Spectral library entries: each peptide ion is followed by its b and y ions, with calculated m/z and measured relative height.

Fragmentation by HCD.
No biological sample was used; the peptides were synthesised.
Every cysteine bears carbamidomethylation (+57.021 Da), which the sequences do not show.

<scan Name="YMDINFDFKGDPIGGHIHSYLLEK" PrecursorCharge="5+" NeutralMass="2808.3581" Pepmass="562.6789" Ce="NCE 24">
<mz>147.113 276.155 295.111 389.239 410.138 418.559 445.243 456.254 488.605 502.324 523.222 545.954 570.314 588.653 598.825 627.336 637.265 637.676 673.790 676.018 683.878 686.656 722.316 725.041 732.404 752.419 763.055 770.021 800.750 818.428 839.092 889.478 956.010 1002.562 1346.572</mz>
<relInt>0.06 0.03 0.11 0.02 0.10 0.01 0.02 0.02 0.16 0.02 0.03 0.02 0.04 0.02 0.03 1.00 0.04 0.12 0.23 0.13 0.04 0.02 0.06 0.18 0.21 0.02 0.53 0.01 0.04 0.05 0.09 0.08 0.02 0.02 0.02</relInt>
<label>"y1" "y2" "b2" "y3" "b3" "y11^3+" "y7^2+" "y12^3+" "y13^3+" "y4" "b4" "y15^3+" "y9^2+" "y16^3+" "y10^2+" "y11^2+" "b5" "y17^3+" "b11^2+" "y18^3+" "y12^2+" "b18^3+" "b12^2+" "y19^3+" "y13^2+" "y6" "y20^3+" "b20^3+" "y21^3+" "y15^2+" "y22^3+" "y7" "y17^2+" "y8" "b11"</label>
</scan>

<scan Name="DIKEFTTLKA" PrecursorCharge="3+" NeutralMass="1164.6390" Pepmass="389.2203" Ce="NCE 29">
<mz>216.644 218.150 229.118 267.168 331.234 357.213 432.282 469.271 486.256 533.329 633.324 680.398 734.372 809.440</mz>
<relInt>0.11 1.00 0.21 0.06 0.47 0.10 0.86 0.24 0.43 0.24 0.30 0.08 0.04 0.05</relInt>
<label>"y4^2+" "y2" "b2" "y5^2+" "y3" "b3" "y4" "y8^2+" "b4" "y5" "b5" "y6" "b6" "y7"</label>
</scan>

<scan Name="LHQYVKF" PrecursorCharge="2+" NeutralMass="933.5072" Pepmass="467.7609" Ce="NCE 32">
<mz>166.086 251.150 294.181 379.209 393.250 411.219 542.272 556.313 641.341 684.372 821.430</mz>
<relInt>0.41 1.00 0.43 0.57 0.07 0.45 0.42 0.05 0.27 0.18 0.06</relInt>
<label>"y1" "b2" "y2" "b3" "y3" "y6^2+" "b4" "y4" "b5" "y5" "y6"</label>
</scan>

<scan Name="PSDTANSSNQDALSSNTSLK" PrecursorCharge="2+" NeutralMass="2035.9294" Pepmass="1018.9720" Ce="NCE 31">
<mz>147.113 185.092 260.197 300.119 347.229 401.167 448.277 472.204 562.320 586.247 649.352 673.279 736.384 849.468 920.505 1035.532 1163.590 1277.633 1364.665 1565.740 1636.777</mz>
<relInt>0.31 0.23 0.12 0.62 0.23 0.31 0.27 0.23 0.23 0.38 0.62 0.15 1.00 0.46 0.46 0.42 0.27 0.23 0.35 0.31 0.23</relInt>
<label>"y1" "b2" "y2" "b3" "y3" "b4" "y4" "b5" "y5" "b6" "y6" "b7" "y7" "y8" "y9" "y10" "y11" "y12" "y13" "y15" "y16"</label>
</scan>

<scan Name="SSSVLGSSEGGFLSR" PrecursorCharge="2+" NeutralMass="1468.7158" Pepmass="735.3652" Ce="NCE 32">
<mz>175.071 175.119 262.103 262.151 361.172 375.235 474.256 522.303 555.283 579.325 636.346 765.389 852.421 939.453 996.474 1109.559 1208.627 1295.659</mz>
<relInt>0.04 0.04 0.07 0.04 0.10 0.02 0.02 0.01 0.02 0.04 0.17 0.10 0.18 0.23 1.00 0.52 0.03 0.02</relInt>
<label>"b2" "y1" "b3" "y2" "b4" "y3" "b5" "y4" "y11^2+" "y5" "y6" "y7" "y8" "y9" "y10" "y11" "y12" "y13"</label>
</scan>

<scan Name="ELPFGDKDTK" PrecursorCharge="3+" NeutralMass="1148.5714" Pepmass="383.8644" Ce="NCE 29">
<mz>147.113 243.134 246.145 248.160 332.169 363.187 405.703 454.230 491.282 606.309 663.331 810.399</mz>
<relInt>0.19 0.05 0.01 1.00 0.11 0.14 0.27 0.77 0.15 0.05 0.66 0.64</relInt>
<label>"y1" "b2" "y4^2+" "y2" "y6^2+" "y3" "y7^2+" "y8^2+" "y4" "y5" "y6" "y7"</label>
</scan>

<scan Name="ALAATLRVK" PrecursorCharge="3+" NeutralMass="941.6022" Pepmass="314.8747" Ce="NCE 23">
<mz>147.113 185.128 246.181 256.166 308.711 344.229 349.221 379.748 402.282 436.290 515.366 616.414 687.451 758.488</mz>
<relInt>0.08 0.28 0.02 0.02 0.33 0.39 0.02 1.00 0.10 0.14 0.24 0.80 0.37 0.09</relInt>
<label>"y1" "b2" "y2" "b3" "y5^2+" "y6^2+" "b7^2+" "y7^2+" "y3" "y8^2+" "y4" "y5" "y6" "y7"</label>
</scan>

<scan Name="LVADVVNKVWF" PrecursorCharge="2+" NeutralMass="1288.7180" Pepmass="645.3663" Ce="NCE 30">
<mz>166.086 213.160 284.197 352.166 399.224 420.253 498.292 579.329 597.361 693.372 792.440 839.499 891.509 938.567 1077.573</mz>
<relInt>0.74 1.00 0.18 0.38 0.30 0.05 0.17 0.09 0.10 0.24 0.24 0.23 0.08 0.65 0.40</relInt>
<label>"y1" "b2" "b3" "y2" "b4" "b8^2+" "b5" "y4" "b6" "y5" "y6" "b8" "y7" "b9" "y9"</label>
</scan>

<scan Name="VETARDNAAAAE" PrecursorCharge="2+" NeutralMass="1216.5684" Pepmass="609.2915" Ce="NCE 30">
<mz>148.060 219.098 229.118 290.135 361.172 393.691 401.203 429.209 464.728 500.246 535.765 786.374 857.411 888.417 928.448 989.465 999.485 1070.522 1118.507</mz>
<relInt>0.64 0.89 0.21 0.16 0.04 0.03 0.02 0.31 0.42 0.24 0.03 0.06 0.23 0.02 0.65 0.21 1.00 0.27 0.03</relInt>
<label>"y1" "y2" "b2" "y3" "y4" "b7^2+" "b4" "b8^2+" "b9^2+" "b10^2+" "b11^2+" "b7" "b8" "y9" "b9" "y10" "b10" "b11" "y11"</label>
</scan>

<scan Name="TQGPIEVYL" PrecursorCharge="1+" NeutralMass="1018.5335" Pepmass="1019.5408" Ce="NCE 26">
<mz>230.114 287.135 295.165 497.272 523.276 626.314 725.383 733.413 790.435 888.446 918.493</mz>
<relInt>0.07 0.04 0.04 0.25 0.04 0.46 1.00 0.22 0.48 0.42 0.02</relInt>
<label>"b2" "b3" "y2" "b5" "y4" "b6" "b7" "y6" "y7" "b8" "y8"</label>
</scan>

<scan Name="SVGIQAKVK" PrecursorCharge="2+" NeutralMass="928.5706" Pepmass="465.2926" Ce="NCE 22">
<mz>147.113 187.108 244.129 246.181 287.190 343.732 357.213 372.242 374.276 421.777 445.313 485.272 573.372 684.404 686.456 743.477 783.472</mz>
<relInt>0.13 0.66 0.20 0.06 0.02 0.03 0.09 1.00 0.03 0.15 0.10 0.02 0.30 0.02 0.05 0.93 0.08</relInt>
<label>"y1" "b2" "b3" "y2" "y5^2+" "y6^2+" "b4" "y7^2+" "y3" "y8^2+" "y4" "b5" "y5" "b7" "y6" "y7" "b8"</label>
</scan>